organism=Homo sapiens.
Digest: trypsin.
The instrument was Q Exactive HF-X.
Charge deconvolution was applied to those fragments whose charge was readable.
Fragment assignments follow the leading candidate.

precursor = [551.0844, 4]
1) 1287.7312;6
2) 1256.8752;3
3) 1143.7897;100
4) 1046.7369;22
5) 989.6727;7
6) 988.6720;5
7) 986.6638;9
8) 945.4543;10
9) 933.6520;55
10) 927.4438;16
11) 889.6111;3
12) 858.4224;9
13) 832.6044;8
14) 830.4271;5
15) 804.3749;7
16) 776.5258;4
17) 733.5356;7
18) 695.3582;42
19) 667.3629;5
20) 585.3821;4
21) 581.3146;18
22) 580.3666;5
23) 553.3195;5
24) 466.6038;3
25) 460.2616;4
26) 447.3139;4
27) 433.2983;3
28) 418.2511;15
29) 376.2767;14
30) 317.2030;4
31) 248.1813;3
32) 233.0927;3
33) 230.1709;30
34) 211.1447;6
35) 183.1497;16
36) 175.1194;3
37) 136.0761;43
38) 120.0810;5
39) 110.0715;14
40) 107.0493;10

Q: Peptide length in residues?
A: 13 residues long.

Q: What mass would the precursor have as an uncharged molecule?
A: Neutral mass: 2200.308 Da; formula: (m/z − 1.00728) × 4.

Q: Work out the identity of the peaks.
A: y1 at 376.28 | y2 at 733.54 | y3 at 832.60 | y4 at 933.65 | y5 at 1046.74 | y6 at 1143.79 | y7 at 1256.88 | b1 at 317.20 | b2 at 418.25 | b3 at 581.31 | b4 at 695.36 | b5 at 858.42 | b6 at 945.45 | b6-18 at 927.44 | a3 at 553.32 | a4 at 667.36 | a5 at 830.43 | internal-LP-28 at 183.15 | internal-LP at 211.14 | immonium Y at 136.08 | tag ion at 230.17

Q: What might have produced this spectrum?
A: {"(tmt)-STYNYSLPITVK(tmt)K(tmt)": 0.99}

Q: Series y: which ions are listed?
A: y1, y2, y3, y4, y5, y6 and y7.

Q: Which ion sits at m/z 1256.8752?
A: m/z 1256.8752 corresponds to y7, i.e. the last 7 residues (LPITVKK), charge 1+.